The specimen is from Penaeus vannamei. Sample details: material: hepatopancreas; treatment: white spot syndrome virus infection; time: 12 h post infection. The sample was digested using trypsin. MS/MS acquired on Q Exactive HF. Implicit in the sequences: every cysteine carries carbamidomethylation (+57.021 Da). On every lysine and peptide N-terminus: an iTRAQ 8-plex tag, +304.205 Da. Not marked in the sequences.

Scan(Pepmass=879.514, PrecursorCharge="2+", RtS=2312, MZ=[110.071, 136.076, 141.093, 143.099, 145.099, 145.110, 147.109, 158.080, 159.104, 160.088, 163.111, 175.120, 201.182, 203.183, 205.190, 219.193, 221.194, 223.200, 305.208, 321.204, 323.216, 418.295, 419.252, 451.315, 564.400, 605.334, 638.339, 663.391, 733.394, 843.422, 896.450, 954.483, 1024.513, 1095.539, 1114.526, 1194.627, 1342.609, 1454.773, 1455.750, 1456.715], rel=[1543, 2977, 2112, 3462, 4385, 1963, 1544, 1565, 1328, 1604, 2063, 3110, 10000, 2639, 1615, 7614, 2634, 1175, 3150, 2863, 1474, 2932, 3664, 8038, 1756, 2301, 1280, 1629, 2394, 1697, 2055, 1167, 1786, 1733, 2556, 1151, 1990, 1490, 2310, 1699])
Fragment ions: Imm-Y (136.076), b1+ (419.252), y1+ (451.315), y2+ (564.400), b2+ (605.334), b3+ (733.394), b4+ (896.450), b5+ (1024.513), b6+ (1095.539), b7+ (1194.627)
Peptide candidates:
1. NWQYQAVIK, probability 99%
Chemical formula: C68[13C]14H128N20[15N]2O20
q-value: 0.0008
Protein match: 26S proteasome non-ATPase regulatory subunit 6 (C7M84_014362, A0A423STL8)
Protein positions: 363-371
Taxon: Penaeus vannamei
Stretches of unproven order: none